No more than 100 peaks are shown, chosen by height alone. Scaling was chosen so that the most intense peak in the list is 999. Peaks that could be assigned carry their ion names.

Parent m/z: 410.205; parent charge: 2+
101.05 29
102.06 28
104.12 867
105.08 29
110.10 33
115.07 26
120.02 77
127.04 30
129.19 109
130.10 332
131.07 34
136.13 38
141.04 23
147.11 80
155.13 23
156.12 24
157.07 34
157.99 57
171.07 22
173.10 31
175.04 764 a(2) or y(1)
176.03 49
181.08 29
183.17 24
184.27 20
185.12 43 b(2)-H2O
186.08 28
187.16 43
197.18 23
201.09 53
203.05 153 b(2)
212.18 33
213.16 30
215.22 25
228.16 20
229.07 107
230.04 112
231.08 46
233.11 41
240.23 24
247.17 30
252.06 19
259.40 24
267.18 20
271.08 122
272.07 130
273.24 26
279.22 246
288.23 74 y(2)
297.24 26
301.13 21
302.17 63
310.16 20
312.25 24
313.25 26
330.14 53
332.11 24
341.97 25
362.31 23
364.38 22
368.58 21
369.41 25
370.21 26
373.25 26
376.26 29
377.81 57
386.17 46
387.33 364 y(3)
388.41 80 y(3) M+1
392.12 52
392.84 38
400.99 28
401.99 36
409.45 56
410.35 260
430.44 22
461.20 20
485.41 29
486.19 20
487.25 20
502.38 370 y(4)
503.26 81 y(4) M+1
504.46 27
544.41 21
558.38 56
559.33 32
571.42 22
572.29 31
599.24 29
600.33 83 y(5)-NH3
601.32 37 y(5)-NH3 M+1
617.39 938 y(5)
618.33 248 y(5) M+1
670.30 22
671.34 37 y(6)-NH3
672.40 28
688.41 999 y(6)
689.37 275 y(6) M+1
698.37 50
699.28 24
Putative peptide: MADDVLR
Conf.: 99%
PTMs: none | Formula: C33H58N10O12S | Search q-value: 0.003 | Organism: Ruminiclostridium cellulolyticum

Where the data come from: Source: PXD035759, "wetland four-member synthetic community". A four-species synthetic wetland community (cellulolytic fermenter, sulfate reducer, hydrogenotrophic and acetoclastic methanogens) was grown on cellulose for 7 days, with or without daily sulfate addition, to study cross-feeding and the response to sulfate intrusion. Enzyme used for proteolysis: trypsin. Instrument = LTQ Orbitrap Elite; fragmentation = HCD. Expect fragment mass errors of up to 0.5 m/z.